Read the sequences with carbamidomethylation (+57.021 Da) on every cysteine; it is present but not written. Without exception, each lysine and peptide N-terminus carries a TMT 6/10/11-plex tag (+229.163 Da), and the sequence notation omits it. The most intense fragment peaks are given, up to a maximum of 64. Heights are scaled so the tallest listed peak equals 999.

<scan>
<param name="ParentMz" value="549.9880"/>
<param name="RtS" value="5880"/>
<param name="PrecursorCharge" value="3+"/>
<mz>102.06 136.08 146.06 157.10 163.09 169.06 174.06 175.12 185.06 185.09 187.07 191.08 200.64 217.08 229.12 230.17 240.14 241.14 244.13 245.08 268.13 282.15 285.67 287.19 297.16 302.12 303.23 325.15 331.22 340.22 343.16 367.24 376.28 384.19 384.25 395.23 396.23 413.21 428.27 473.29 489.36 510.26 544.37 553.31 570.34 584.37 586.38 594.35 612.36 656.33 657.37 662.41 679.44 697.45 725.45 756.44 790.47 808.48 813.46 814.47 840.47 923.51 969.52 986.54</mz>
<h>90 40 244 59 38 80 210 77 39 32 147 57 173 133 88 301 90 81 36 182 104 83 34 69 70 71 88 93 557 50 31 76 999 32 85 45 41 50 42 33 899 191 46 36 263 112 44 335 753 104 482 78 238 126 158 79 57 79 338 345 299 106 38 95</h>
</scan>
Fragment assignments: imm E 102.06 | internal PS-CO 157.10 | internal PS 185.09 | internal DE-CO 217.08 | internal ID 229.12 | cleaved tag 230.17 | internal DE 245.08 | internal PPS 282.15 | a1 303.23 | b1 331.22 | y3^2+ 340.22 | y1 376.28 | internal PPSI 395.23 | y4-NH3^2+ 396.23 | internal PSID 413.21 | b2 428.27 | y2 489.36 | internal PPSID 510.26 | y7-H2O^2+ 553.31 | a4 584.37 | b4-H2O 594.35 | b4 612.36 | y3-NH3 662.41 | y3 679.44 | a5 697.45 | b5 725.45 | y4-H2O 790.47 | y4 808.48 | b6 840.47 | y5 923.51 | b7 969.52
Proposed peptides:
- TPPSIDEW(+3.99)LK (probable, 90%)
Molecular formula: C70[13C]8H124N14[15N]2O22; Calculated mass: 1646.9285 Da; Mass error: +8.3 ppm; From protein: Molybdopterin converting factor, subunit 2 (Dhaf_0984, B8FYF7); Residues: 9-18; Order not fixed by the main ion series: P3-S4

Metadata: Species: Desulfitobacterium hafniense DCB-2. Sample details: strain: DCB-2; material: cells; extract: OFF-Gel peptide fraction; fraction: 02. Protease used: trypsin. Note that the data were acquired on Orbitrap Fusion Lumos with HCD fragmentation.